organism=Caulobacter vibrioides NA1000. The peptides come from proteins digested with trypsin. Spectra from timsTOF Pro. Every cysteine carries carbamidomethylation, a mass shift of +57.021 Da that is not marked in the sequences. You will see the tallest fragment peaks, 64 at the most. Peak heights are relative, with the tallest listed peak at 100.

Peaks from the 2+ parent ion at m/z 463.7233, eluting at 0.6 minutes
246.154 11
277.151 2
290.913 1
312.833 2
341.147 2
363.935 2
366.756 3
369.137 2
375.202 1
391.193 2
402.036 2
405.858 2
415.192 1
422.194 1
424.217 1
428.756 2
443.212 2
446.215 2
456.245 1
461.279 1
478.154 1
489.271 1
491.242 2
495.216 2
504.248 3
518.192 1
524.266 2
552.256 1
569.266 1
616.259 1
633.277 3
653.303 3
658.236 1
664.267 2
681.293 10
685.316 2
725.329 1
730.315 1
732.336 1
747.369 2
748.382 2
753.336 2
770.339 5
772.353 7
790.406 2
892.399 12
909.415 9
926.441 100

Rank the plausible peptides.
1. HREEEAR 95%

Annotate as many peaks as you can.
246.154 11 y2
277.151 2 unknown
290.913 1 unknown
312.833 2 unknown
341.147 2 b5++
363.935 2 unknown
366.756 3 unknown
369.137 2 unknown
375.202 1 y3
391.193 2 unknown
402.036 2 unknown
405.858 2 unknown
415.192 1 unknown
422.194 1 unknown
424.217 1 unknown
428.756 2 unknown
443.212 2 unknown
446.215 2 unknown
456.245 1 unknown
461.279 1 unknown
478.154 1 unknown
489.271 1 unknown
491.242 2 unknown
495.216 2 unknown
504.248 3 y4
518.192 1 unknown
524.266 2 unknown
552.256 1 b4
569.266 1 unknown
616.259 1 y5-NH3
633.277 3 y5
653.303 3 a5
658.236 1 unknown
664.267 2 b5-NH3
681.293 10 b5
685.316 2 unknown
725.329 1 unknown
730.315 1 unknown
732.336 1 unknown
747.369 2 unknown
748.382 2 unknown
753.336 2 unknown
770.339 5 unknown
772.353 7 y6-NH3
790.406 2 unknown
892.399 12 unknown
909.415 9 unknown
926.441 100 prec

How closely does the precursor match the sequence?
The mass error is -4.9 ppm, as the calculated m/z is 463.7256.

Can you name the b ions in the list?
b4 and b5.

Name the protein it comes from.
histidine kinase (CCNA_01755, A0A0H3CA83), residues 349 to 355.